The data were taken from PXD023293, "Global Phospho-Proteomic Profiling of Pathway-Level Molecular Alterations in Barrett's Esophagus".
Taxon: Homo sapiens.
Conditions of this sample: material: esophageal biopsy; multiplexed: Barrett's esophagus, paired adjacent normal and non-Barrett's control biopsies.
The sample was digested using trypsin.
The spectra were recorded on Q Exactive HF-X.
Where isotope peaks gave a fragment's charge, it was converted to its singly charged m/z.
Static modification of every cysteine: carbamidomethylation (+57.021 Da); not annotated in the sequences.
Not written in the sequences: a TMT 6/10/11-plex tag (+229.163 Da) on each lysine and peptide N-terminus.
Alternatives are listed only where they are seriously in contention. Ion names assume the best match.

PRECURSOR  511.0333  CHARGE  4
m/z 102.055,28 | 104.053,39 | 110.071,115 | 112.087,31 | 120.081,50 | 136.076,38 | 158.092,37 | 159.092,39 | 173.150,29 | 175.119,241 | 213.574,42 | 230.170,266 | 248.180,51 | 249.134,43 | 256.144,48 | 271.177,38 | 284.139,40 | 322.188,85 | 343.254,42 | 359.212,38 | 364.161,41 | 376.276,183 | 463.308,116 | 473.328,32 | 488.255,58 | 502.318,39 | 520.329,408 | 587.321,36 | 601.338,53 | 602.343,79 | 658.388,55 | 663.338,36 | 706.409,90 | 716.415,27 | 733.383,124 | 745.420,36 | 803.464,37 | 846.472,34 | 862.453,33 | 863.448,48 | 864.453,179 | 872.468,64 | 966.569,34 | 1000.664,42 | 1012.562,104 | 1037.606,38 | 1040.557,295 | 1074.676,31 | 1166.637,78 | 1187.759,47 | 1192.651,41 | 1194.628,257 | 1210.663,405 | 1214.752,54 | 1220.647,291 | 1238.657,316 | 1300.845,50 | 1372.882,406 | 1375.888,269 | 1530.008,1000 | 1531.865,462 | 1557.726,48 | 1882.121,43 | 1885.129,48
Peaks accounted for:
376.276  y1 +K
463.308  y2 +S
520.329  y3 +G
706.409  y4 +W
803.464  y5 +P
359.212  b1 +E
587.321  b3 +VE
872.468  b5 +ER
1040.557  b7 +PA
1238.657  b9 +PT
502.318  y3-H2O
1220.647  b9-H2O
1012.562  a7
1210.663  a9
102.055  imm. E
112.087  imm. R-NH3
159.092  imm. W
230.170  cleaved tag
Suggested sequence: EVEERPAPTPWGSK
Certainty: 0.98
Close rivals: nothing close
Modified residues: only the fixed ones; Precursor mass error: -0.2 ppm; Matched intensity: 37%; Bond coverage: 9 of 13; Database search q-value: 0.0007; Source protein: Actin-related protein 2/3 complex subunit 1B (ARPC1B, O15143)